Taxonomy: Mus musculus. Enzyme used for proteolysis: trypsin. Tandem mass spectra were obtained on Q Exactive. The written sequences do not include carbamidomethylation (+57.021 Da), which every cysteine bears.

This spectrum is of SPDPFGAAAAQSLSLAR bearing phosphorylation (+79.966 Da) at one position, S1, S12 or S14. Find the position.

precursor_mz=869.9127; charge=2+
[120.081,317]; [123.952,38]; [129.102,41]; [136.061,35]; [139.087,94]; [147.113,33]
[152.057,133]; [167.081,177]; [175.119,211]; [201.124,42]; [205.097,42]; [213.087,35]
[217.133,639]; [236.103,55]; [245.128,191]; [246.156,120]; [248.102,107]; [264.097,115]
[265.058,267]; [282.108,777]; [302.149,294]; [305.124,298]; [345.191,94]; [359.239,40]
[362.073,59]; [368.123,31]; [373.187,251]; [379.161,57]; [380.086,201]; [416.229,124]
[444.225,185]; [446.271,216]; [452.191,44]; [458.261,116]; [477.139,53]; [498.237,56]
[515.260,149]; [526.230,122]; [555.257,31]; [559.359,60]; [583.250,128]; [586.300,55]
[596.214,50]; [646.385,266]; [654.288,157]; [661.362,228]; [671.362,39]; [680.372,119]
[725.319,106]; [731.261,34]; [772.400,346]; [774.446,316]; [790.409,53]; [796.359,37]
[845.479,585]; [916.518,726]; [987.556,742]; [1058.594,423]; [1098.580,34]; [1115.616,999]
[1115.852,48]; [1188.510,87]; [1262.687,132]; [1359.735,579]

For y9+ at 916.518, y10+ at 987.556 and y12+ at 1115.616, S1 gives a match and placement on S12 gives none. A fit to y9+ at 916.518, y10+ at 987.556 and y12+ at 1115.616 is obtained with S1 and not with S14. site: S1 | peptide: S[Phospho]PDPFGAAAAQSLSLAR.

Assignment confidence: very high
Explained peaks:
120.08 imm(F)
167.08 b2-H3PO4+
175.12 y1+
201.12 int. SL
205.10 int. FG
213.09 int. PD
217.13 int. PF-CO
245.13 int. PF
246.16 y2+
265.06 b2+
282.11 b3-H3PO4+
302.15 int. PFG
359.24 y3+
362.07 b3-H2O+
373.19 int. PFGA
379.16 b4-H3PO4+
380.09 b3+
444.23 int. PFGAA
446.27 y4+
477.14 b4+
515.26 int. PFGAAA
526.23 b5-H3PO4+
559.36 y5+
583.25 b6-H3PO4+
646.39 y6+
654.29 b7-H3PO4+
671.36 y14-H2O++
680.37 y14++
725.32 b8-H3PO4+
774.45 y7+
796.36 b9-H3PO4+
845.48 y8+
916.52 y9+
987.56 y10+
1058.59 y11+
1098.58 y12-NH3+
1115.62 y12+
1262.69 y13+
1359.74 y14+